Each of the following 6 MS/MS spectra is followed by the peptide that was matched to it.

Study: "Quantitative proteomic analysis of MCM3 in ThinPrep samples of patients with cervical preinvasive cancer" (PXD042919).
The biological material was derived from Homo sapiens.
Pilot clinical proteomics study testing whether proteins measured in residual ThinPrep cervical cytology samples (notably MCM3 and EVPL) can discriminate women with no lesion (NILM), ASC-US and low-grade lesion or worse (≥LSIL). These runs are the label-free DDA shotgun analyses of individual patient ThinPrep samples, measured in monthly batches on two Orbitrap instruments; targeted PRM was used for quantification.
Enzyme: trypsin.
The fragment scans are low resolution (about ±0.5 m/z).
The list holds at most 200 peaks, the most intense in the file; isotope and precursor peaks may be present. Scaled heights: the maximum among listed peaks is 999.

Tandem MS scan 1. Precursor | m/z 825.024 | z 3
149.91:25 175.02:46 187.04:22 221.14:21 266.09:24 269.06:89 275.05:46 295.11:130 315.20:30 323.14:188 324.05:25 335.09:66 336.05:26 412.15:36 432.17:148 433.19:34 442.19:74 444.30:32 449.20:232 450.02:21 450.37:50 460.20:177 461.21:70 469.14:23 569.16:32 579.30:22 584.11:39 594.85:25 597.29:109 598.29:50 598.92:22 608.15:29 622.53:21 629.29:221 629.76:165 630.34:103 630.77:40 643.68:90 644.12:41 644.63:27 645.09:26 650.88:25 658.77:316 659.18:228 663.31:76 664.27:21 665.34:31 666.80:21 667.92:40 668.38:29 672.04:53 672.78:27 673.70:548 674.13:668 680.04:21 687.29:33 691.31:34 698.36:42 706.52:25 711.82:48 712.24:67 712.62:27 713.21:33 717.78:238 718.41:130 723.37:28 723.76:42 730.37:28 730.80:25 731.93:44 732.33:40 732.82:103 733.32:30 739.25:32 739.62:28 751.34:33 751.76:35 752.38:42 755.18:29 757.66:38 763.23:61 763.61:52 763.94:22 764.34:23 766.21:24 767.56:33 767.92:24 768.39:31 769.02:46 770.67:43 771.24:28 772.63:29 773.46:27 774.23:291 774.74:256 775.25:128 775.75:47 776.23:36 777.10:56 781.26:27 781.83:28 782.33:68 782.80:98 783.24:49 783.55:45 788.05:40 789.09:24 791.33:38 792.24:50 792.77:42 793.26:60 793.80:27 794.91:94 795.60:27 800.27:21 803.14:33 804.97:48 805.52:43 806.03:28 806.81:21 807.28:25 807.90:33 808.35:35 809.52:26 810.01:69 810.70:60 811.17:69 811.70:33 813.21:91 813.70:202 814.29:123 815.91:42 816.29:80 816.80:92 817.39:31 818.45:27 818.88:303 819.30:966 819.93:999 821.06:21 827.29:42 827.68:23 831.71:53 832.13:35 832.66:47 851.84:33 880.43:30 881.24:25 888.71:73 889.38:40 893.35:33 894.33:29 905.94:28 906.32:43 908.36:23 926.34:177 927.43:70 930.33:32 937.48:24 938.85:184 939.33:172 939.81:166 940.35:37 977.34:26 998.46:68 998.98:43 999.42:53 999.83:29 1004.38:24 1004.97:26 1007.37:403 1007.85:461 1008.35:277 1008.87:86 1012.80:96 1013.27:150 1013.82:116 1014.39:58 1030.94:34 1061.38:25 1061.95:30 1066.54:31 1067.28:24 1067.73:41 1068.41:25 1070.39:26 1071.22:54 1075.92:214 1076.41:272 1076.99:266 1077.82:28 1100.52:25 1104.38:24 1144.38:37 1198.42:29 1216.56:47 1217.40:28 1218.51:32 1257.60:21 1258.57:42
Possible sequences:
  GAGHHHTLDSC[Carbamidomethyl]RGGHTEVDNC[Carbamidomethyl]R - 0.99
Modified residues: carbamidomethylation on C11 and carbamidomethylation on C21; Calculated monoisotopic mass: 2472.0520 Da; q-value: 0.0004
Matched peaks:
819.30 → parent-H2O^3
1007.85 → y17^2
1076.41 → y18^2
774.74 → y13^2
717.78 → y18^3
449.20 → y3
323.14 → b4
938.85 → y16^2
926.34 → b9
460.20 → b5
432.17 → y3-NH3 or a5
295.11 → a4
597.29 → b6
1012.80 → b19^2
663.31 → y5
927.43 → b9 iso1
461.21 → b5 iso1
598.29 → b6 iso1
698.36 → b7
893.35 → y7
450.02 → y3 iso1
664.27 → y5 iso1

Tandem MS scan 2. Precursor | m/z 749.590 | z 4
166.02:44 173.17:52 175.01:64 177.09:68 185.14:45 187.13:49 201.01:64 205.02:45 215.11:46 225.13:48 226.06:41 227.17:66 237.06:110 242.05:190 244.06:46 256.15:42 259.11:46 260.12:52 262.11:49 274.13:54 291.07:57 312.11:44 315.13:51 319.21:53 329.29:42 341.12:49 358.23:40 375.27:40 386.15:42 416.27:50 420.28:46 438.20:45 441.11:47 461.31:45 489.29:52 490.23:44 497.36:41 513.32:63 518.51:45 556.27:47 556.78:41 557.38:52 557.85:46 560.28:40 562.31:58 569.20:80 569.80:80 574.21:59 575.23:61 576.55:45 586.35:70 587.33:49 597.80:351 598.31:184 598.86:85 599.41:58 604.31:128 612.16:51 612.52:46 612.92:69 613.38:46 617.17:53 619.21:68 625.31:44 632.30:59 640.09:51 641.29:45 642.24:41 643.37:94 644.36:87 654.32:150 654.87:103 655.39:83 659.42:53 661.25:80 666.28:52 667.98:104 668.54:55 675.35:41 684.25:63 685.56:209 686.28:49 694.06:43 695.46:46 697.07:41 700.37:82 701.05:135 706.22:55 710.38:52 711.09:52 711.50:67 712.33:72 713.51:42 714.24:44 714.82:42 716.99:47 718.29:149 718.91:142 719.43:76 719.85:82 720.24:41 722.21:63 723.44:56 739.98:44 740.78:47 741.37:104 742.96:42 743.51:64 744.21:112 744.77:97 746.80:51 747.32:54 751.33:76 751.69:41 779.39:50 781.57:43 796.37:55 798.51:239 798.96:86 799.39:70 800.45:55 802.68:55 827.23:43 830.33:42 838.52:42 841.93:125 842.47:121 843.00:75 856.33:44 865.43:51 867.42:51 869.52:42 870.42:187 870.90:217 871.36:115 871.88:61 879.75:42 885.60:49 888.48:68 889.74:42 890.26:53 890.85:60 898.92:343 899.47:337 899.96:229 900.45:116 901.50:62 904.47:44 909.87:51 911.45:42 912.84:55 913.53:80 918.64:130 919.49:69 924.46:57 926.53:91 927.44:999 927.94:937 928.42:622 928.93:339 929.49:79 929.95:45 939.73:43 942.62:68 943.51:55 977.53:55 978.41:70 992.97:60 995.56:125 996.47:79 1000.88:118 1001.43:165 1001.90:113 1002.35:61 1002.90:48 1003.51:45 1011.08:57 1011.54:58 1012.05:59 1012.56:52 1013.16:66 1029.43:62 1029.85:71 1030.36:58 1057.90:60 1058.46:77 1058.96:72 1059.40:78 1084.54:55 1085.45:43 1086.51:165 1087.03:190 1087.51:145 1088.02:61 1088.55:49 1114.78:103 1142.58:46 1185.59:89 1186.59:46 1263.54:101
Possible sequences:
  LQSSSASYGGGFGGGSC[Carbamidomethyl]QLGGGRGVSTC[Carbamidomethyl]STR - 0.99
Modified residues: carbamidomethylation on C17 and carbamidomethylation on C28; Calculated monoisotopic mass: 2994.3308 Da; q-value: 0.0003
Matched peaks:
927.44 → y19^2
597.80 → y12^2
898.92 → y18^2
798.51 → y15^2
242.05 → b2
870.42 → y17^2
1001.43 → y20^2
1086.51 → y23^2
654.32 → y13^2
701.05 → b16^2
995.56 → b11
841.93 → y16^2
667.98 → y20^3
643.37 → b7-H2O
661.25 → b7
996.47 → b11 iso1
574.21 → b6
867.42 → y8
416.27 → b4
1142.58 → b12

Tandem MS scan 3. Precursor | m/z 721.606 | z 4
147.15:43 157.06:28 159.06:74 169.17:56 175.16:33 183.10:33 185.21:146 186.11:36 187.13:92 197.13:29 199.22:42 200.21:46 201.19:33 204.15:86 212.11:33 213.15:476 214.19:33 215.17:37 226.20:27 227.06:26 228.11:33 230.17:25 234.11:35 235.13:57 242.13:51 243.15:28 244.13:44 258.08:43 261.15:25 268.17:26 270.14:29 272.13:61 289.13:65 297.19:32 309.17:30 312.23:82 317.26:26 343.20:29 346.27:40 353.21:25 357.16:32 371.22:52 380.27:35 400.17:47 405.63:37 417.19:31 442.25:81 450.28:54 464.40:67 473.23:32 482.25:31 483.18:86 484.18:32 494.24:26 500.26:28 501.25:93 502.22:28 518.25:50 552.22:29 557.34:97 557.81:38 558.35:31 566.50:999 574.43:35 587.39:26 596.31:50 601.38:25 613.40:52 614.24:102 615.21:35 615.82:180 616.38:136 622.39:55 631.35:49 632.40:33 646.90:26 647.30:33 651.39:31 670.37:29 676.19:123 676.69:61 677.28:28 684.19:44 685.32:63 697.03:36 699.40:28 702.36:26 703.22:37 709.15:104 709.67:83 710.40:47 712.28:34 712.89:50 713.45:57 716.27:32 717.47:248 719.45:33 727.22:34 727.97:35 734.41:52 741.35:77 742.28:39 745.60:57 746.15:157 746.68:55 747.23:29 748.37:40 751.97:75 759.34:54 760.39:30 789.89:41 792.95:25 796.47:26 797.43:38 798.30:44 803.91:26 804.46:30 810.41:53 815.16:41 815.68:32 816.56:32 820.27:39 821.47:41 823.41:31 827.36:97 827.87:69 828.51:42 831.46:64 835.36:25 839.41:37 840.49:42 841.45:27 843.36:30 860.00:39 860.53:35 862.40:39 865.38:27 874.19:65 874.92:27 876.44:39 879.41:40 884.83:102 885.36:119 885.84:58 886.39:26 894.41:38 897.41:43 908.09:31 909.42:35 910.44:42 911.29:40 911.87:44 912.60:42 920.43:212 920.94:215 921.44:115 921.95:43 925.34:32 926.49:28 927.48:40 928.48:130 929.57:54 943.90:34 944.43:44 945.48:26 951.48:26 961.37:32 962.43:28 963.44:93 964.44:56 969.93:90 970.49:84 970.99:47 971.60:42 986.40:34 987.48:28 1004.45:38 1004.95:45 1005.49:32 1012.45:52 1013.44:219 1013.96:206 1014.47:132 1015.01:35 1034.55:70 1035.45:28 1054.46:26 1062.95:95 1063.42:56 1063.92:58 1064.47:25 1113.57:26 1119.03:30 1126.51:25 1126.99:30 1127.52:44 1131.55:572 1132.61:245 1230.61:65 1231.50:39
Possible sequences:
  QC[Carbamidomethyl]QTLQVSVADAEQRGENALKDAHSK - 0.99
Modified residues: carbamidomethylation on C2; Calculated monoisotopic mass: 2882.3941 Da; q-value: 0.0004
Matched peaks:
717.47 → parent-H2O^4
1013.44 → y19^2
920.94 → y17^2
615.82 → b11^2
928.48 → b8-NH3
676.19 → y19^3
885.36 → y16^2
709.15 → y20^3
614.24 → b5-NH3 or y17^3
827.36 → y15^2
557.34 → y5
1062.95 → y20^2
501.25 → b4-NH3
969.93 → y18^2
442.25 → y4
289.13 → b2
1230.61 → b11
685.32 → y6
929.57 → b8-NH3 iso1
759.34 → b6
371.22 → y3
518.25 → b4
631.35 → b5
147.15 → y1
1231.50 → b11 iso1
234.11 → y2
417.19 → b3
760.39 → b6 iso1
502.22 → b4-NH3 iso1

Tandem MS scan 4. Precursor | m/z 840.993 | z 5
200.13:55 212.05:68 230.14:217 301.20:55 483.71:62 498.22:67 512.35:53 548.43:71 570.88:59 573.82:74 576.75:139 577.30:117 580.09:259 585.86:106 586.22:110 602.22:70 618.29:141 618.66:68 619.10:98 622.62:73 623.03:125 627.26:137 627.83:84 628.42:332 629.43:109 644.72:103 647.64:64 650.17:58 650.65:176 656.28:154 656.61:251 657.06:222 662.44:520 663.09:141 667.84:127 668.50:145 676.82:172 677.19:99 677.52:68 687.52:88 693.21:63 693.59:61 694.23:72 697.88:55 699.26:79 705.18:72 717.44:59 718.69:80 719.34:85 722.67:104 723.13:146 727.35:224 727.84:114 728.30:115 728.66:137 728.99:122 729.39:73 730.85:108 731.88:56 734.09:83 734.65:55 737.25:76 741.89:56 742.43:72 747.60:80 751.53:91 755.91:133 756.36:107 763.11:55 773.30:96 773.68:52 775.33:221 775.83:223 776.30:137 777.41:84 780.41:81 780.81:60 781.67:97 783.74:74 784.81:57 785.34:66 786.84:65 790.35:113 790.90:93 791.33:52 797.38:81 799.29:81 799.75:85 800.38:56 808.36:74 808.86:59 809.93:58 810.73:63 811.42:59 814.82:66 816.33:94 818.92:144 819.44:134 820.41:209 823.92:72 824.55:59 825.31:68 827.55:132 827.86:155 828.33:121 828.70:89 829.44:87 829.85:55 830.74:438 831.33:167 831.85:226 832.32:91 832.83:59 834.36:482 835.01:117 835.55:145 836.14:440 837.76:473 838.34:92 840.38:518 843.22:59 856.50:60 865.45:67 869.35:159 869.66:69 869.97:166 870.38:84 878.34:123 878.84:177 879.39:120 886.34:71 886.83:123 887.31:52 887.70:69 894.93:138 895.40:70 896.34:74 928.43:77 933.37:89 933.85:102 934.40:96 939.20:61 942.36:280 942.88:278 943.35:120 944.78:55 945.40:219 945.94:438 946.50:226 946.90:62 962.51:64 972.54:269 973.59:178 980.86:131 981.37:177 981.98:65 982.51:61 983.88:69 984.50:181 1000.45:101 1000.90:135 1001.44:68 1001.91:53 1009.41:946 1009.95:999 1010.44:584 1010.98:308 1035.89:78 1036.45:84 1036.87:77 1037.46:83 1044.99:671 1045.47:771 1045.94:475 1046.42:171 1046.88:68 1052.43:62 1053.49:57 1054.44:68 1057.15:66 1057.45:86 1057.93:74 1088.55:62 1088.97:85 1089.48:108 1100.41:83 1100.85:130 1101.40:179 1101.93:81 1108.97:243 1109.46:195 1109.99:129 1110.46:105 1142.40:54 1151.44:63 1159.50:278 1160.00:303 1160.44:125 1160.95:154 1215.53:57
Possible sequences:
  EQDRAHQTGETVTGSGTQTQAGATQTVEQDSSHQTGRTSK - 0.90
Modified residues: none; Calculated monoisotopic mass: 4199.9300 Da; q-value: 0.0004
Matched peaks:
1009.41 → y19^2
1045.47 → y20^2
837.76 → parent-H2O^5
1160.00 → y22^2
230.14 → a2
719.34 → b6-H2O
737.25 → b6
548.43 → y5
865.45 → b7
1088.55 → y10

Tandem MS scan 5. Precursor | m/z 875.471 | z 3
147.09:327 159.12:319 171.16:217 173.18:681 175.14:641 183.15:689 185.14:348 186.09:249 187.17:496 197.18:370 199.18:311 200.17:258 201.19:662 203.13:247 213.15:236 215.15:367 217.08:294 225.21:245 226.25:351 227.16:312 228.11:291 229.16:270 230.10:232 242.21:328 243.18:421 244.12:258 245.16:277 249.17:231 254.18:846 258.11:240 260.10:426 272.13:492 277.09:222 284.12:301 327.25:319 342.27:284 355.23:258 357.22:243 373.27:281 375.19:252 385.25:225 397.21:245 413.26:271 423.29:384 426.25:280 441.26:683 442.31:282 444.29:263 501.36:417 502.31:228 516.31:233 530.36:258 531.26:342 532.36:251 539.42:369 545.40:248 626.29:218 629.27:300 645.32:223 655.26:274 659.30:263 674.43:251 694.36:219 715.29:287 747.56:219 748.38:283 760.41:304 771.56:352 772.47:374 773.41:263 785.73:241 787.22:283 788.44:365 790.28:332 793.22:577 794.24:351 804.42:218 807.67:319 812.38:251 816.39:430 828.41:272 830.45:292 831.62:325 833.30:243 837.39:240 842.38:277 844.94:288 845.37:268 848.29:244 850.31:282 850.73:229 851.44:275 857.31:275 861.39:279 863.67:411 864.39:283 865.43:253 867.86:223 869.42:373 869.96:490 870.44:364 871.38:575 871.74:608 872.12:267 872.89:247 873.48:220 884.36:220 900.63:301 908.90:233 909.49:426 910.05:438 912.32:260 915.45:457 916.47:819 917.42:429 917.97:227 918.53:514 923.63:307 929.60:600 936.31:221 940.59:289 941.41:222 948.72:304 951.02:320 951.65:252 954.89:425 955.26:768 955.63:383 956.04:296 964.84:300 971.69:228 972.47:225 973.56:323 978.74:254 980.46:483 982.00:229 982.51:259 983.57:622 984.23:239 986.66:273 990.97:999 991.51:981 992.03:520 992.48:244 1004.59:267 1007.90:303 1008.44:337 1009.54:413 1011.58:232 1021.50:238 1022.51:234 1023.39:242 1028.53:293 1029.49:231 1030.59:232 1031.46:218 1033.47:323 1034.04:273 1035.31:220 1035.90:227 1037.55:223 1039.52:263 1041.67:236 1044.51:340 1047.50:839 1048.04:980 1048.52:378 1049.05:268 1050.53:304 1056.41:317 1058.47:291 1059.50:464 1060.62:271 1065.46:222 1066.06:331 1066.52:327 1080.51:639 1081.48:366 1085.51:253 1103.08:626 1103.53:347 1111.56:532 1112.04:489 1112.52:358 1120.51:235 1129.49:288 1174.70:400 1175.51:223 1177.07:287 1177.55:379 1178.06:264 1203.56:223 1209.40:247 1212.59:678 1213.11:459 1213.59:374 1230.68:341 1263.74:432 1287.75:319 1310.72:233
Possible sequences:
  VTAMQLYEC[Carbamidomethyl]QLIDKTTLDKLLK - 0.99
Modified residues: carbamidomethylation on C9; Calculated monoisotopic mass: 2623.3965 Da; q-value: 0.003
Matched peaks:
990.97 → y16^2
1047.50 → y17^2
173.18 → a2
1212.59 → y20^2
201.19 → b2
1111.56 → y18^2
272.13 → b3
1059.50 → y9
260.10 → y2
909.49 → y15^2
501.36 → y4
1174.70 → y10
531.26 → b5
147.09 → y1
1287.75 → y11
948.72 → b16^2
830.45 → y7
844.94 → y14^2
1177.07 → y19^2
373.27 → y3
1060.62 → y9 iso1
1175.51 → y10 iso1
936.31 → b8
626.29 → b6-H2O

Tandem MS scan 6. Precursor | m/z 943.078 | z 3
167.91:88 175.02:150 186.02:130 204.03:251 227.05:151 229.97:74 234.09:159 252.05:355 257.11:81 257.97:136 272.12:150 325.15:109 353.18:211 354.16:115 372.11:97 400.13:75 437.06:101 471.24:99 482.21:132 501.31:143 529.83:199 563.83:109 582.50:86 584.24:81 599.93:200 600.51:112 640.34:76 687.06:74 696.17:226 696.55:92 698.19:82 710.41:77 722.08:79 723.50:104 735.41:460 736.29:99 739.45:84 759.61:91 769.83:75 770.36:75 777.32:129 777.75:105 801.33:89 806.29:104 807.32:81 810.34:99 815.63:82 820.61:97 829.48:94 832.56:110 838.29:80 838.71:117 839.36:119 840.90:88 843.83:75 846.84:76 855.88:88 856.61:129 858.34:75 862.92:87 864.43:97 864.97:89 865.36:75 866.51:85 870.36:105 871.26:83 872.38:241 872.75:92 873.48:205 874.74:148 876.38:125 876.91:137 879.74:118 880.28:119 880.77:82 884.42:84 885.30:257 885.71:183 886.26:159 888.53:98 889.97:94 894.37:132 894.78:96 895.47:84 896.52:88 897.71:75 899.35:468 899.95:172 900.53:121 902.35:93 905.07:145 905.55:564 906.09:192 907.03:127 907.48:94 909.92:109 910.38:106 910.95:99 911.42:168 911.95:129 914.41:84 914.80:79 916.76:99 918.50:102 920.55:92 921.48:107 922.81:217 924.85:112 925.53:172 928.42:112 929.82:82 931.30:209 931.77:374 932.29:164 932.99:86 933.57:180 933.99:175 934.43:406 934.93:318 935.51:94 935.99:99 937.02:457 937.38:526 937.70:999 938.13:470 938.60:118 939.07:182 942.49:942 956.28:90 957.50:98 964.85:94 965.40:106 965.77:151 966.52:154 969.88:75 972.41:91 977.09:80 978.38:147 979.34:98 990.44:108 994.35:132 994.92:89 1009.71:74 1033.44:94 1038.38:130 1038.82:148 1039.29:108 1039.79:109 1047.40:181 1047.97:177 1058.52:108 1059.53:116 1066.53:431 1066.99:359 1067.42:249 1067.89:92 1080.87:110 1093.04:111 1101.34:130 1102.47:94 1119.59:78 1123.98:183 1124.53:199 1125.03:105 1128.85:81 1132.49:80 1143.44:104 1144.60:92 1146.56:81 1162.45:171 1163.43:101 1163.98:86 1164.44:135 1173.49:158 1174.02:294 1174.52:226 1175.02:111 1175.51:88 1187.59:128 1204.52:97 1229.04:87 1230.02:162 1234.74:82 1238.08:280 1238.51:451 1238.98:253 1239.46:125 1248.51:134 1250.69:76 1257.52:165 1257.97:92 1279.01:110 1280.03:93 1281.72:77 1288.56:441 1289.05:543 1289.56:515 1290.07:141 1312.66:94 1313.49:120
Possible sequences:
  GGHTEVDNC[Carbamidomethyl]RYTYSEWHSFTQPR - 0.99
Modified residues: carbamidomethylation on C9; Calculated monoisotopic mass: 2826.2205 Da; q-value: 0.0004
Matched peaks:
1289.05 → y20^2
937.38 → parent-H2O^3
1289.56 → b11
735.41 → y6
1238.51 → y19^2
1066.53 → y16^2
252.05 → b3
872.38 → y7
353.18 → b4
1123.98 → y17^2
1173.49 → y18^2
272.12 → y2
175.02 → y1
978.38 → b16^2
501.31 → y4
482.21 → b5
1187.59 → y9
1058.52 → y8
810.34 → b8
736.29 → y6 iso1
1163.98 → b19^2
710.41 → y11-H2O^2
400.13 → y3
769.83 → y12^2
1009.71 → y15^2